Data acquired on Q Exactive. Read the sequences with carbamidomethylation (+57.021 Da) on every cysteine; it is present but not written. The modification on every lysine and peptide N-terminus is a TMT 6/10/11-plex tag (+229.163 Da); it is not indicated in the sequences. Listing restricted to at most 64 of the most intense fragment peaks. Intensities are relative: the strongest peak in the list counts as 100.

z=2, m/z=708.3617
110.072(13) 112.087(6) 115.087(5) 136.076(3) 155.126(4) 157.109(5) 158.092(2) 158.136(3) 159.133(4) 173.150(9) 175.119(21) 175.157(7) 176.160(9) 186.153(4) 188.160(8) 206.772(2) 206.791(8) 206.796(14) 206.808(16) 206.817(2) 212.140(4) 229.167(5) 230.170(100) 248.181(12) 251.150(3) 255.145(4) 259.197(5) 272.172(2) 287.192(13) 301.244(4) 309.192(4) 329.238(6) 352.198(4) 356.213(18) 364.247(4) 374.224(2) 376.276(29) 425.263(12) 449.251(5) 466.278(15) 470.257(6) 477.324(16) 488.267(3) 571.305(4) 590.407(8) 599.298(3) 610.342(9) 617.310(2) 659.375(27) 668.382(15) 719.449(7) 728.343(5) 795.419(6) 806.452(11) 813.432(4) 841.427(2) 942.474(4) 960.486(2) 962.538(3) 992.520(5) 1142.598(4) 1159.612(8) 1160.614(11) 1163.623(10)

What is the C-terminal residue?
K, that is, lysine.

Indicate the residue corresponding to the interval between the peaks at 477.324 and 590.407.
The residue mass of leucine or isoleucine (L/I) is 113.084, which matches the gap of 113.083.

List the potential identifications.
  GS(ph)NEELTK	0.99

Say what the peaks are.
m/z 376.28: y1
m/z 477.32: y2
m/z 590.41: y3
m/z 719.45: y4
m/z 962.54: y6
m/z 287.19: b1
m/z 356.21: b2-98
m/z 470.26: b3-98
m/z 599.30: b4-98
m/z 728.34: b5-98
m/z 841.43: b6-98
m/z 942.47: b7-98
m/z 259.20: a1
m/z 659.38: precursor-98(2+)
m/z 230.17: intact tag

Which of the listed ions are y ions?
y1, y2, y3, y4 and y6.

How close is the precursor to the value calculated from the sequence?
The m/z calculates to 708.3628, so the error is -1.6 ppm.

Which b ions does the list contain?
b1.